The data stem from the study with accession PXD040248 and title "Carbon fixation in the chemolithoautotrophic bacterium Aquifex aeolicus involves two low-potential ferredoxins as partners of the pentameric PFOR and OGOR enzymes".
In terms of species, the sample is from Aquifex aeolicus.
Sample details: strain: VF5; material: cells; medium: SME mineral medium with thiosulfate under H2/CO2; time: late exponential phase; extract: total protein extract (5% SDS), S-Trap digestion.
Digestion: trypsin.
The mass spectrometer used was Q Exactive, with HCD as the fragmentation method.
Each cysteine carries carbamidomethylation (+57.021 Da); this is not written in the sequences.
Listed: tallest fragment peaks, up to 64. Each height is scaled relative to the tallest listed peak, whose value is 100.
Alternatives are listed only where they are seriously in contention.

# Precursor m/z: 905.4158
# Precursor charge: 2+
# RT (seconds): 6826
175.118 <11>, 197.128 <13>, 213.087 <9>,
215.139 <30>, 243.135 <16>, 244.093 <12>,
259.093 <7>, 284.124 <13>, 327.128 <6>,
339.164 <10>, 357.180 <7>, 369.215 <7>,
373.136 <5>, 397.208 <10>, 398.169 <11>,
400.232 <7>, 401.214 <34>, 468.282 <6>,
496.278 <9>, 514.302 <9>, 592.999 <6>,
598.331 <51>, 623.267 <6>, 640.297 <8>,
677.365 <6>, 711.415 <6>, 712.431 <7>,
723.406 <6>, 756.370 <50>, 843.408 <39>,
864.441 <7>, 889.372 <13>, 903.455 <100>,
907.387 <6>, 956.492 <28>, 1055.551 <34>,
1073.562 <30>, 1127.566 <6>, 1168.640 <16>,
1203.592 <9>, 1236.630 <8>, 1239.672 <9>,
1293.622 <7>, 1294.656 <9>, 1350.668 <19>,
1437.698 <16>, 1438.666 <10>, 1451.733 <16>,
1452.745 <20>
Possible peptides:
1. GGEESGGYGIPEYLPER: very high
Precursor mass error: -2.6 ppm
Share of listed intensity explained: 41%
Cleavages seen: 10 of 16
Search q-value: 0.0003
Protein: Phosphoglucomutase/phosphomannomutase (pmu, O66791)
Species: Aquifex aeolicus
Specificity: one end was not made by the enzyme
What each peak is: y(7) (903.455), y(3) (401.214), y(9)-H2O (1055.551), y(9) (1073.562), y(12) (1350.668), y(13) (1437.698), b(10)-H2O (889.372), b(3) (244.093), y(1) (175.118), internal-GIPE (397.208), y(4) (514.302), y(10) (1236.630), internal-EE (259.093), b(10) (907.387), y(5) (677.365), b(4) (373.136)